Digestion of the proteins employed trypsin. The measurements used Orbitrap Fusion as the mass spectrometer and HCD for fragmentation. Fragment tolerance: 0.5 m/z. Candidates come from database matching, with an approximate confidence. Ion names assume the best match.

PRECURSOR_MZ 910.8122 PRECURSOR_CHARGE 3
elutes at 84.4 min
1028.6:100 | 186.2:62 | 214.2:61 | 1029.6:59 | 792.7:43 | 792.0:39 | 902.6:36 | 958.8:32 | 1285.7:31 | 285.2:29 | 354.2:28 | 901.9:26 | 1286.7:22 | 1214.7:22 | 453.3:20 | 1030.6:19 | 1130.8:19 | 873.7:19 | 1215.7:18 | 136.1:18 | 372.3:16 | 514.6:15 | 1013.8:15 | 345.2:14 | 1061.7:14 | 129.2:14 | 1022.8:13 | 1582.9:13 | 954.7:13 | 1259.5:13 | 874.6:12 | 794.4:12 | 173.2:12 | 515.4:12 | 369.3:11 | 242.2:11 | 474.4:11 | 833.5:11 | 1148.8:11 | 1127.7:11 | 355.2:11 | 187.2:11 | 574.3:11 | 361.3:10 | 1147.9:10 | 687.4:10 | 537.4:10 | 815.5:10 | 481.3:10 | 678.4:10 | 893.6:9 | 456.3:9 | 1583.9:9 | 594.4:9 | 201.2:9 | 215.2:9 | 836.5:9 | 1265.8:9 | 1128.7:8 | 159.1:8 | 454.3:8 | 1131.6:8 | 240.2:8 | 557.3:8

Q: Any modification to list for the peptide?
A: Modifications to report: none.

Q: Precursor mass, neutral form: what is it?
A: 2729.415 Da = 3 × (m/z − 1.00728).

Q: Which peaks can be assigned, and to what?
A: {"y4": 481.3, "y5": 594.4, "y7": 794.4, "y9": 1028.6, "y10": 1127.7, "y11": 1214.7, "y12": 1285.7, "y15": 1582.9, "y15^2": 792.0, "y16^2": 873.7, "y17^2": 901.9, "y18^2": 958.8, "y19^2": 1022.8, "y21^2": 1130.8, "y24^2": 1259.5, "b2": 214.2, "b3": 285.2, "b4": 372.3, "b6": 574.3, "b7": 687.4, "b8": 815.5, "y1-H2O": 129.2, "y19-H2O^2": 1013.8, "b5-H2O": 453.3, "b6-NH3": 557.3, "a2": 186.2, "b4-H2O or y6^2": 354.2, "immonium Y": 136.1, "y9 M+1": 1029.6, "y10 M+1": 1128.7, "y11 M+1": 1215.7, "y12 M+1": 1286.7, "y15 M+1": 1583.9}

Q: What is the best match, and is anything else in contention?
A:
1. NVASVCLQIGYPTVASVPHSIINGYK: near certain, 99%

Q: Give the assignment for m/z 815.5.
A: Peak m/z 815.5 -> b8: the first 8 residues (NVASVCLQ), charge 1+.

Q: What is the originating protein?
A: Large ribosomal subunit protein uL10 (Rplp0, P14869), residues 221 to 246.

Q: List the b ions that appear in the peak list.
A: b2, b3, b4, b6, b7 and b8.